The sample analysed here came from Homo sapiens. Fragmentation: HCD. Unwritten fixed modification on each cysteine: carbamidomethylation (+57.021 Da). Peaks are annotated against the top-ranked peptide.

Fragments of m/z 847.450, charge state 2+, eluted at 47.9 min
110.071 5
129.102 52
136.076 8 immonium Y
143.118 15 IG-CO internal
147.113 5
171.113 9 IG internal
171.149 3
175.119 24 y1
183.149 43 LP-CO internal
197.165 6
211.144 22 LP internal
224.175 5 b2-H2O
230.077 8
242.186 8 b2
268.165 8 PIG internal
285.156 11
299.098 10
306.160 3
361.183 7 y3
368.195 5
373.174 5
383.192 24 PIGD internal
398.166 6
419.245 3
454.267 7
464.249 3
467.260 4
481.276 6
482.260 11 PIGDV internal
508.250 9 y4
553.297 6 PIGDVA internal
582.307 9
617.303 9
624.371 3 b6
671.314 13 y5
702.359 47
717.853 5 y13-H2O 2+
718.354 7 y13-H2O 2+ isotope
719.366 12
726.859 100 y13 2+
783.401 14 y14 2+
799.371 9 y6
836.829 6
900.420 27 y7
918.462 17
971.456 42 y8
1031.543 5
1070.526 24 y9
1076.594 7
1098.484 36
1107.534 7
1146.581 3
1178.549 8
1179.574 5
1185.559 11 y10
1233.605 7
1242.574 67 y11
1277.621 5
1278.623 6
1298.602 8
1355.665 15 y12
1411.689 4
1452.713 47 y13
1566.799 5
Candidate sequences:
1. KLPIGDVATQYFADR, very strong
Mods: none
Calculated mass: 1692.8835 Da